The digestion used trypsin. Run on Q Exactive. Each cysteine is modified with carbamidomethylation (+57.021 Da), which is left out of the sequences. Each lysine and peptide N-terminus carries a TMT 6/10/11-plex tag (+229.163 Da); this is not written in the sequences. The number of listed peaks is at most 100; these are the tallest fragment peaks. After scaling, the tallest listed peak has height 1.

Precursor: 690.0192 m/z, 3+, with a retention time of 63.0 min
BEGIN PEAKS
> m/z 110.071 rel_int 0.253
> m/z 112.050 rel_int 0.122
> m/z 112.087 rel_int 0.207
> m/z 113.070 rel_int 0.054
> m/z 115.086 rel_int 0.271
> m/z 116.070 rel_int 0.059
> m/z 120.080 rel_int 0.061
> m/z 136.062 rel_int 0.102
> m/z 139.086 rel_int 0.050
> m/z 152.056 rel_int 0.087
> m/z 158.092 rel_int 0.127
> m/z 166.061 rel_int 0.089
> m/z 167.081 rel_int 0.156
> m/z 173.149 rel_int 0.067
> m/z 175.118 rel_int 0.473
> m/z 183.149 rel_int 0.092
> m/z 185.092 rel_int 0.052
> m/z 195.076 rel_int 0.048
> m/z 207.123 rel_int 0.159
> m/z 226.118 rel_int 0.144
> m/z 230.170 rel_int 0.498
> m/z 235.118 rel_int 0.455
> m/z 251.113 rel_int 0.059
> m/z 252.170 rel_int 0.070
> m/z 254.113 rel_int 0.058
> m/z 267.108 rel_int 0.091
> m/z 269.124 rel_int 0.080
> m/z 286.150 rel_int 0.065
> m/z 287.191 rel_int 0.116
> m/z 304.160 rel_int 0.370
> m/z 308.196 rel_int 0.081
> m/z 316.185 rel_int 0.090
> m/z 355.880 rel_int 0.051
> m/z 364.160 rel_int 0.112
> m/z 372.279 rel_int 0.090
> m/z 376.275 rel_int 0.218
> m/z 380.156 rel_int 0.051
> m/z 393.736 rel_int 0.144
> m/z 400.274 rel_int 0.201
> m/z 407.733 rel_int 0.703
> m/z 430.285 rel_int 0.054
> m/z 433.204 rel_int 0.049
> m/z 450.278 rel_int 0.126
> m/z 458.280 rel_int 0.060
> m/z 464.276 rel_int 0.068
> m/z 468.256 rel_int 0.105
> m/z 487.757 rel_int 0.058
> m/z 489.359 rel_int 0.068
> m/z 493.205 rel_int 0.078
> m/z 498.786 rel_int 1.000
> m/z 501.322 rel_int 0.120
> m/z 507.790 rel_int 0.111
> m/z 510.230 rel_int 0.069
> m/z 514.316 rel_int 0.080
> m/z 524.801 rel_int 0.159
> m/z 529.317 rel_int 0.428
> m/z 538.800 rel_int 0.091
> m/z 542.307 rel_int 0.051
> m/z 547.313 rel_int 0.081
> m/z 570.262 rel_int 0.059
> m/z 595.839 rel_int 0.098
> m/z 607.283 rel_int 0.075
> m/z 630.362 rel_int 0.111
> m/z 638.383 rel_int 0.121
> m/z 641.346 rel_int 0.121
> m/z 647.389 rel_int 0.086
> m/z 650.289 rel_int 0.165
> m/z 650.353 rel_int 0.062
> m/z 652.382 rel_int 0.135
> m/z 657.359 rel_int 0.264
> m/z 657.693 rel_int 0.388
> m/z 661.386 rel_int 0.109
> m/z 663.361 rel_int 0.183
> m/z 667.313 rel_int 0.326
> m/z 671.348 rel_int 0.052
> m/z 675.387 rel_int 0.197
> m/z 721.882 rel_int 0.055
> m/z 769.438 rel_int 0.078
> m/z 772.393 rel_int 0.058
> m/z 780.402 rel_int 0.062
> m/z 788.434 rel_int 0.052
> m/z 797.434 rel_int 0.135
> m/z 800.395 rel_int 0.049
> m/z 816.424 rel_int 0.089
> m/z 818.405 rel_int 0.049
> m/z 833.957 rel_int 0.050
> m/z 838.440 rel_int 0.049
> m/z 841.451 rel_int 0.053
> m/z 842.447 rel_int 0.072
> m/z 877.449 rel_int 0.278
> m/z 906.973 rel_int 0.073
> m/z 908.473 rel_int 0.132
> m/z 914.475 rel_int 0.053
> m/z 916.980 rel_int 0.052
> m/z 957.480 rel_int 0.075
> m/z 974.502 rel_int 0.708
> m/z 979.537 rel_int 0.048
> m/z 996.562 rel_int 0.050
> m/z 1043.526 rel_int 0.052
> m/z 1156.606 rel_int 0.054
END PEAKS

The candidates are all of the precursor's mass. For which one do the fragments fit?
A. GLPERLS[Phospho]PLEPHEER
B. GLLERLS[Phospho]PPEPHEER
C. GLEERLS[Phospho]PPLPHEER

GLEERLS[Phospho]PPLPHEER, option C. Matched b and y fragment ions: 7 for A, 7 for B and 14 for C.

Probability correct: 99%
Peaks accounted for: H immonium 110.071; R-NH3 immonium 112.087; y1-NH3 158.092; y1 175.118; internal PH-CO 207.123; cleaved tag 230.170; internal PH 235.118; internal HE 267.108; y2-H2O 286.150; b1 287.191; y2 304.160; internal PPL 308.196; internal PHE 364.160; a2 372.279; b2 400.274; b5++ 407.733; y3 433.204; b6++ 464.276; y8++ 487.757; internal PHEE 493.205; b7-H3PO4++ 498.786; a3 501.322; b3 529.317; internal PPLPH 542.307; b8-H3PO4++ 547.313; y4 570.262; b9-H3PO4++ 595.839; y5-NH3 650.289; b10-H3PO4++ 652.382; precursor-H3PO4+++ 657.359; precursor-H3PO4+++ 13C 657.693; y5 667.313; internal PPLPHE 671.348; b12-H3PO4++ 769.438; y6 780.402; b5-NH3 797.434; b13-H3PO4++ 833.957; y14-H3PO4++ 842.447; y7 877.449; y8-NH3 957.480; y8 974.502; b7-H3PO4 996.562; y9-H3PO4 1043.526; y10-H3PO4 1156.606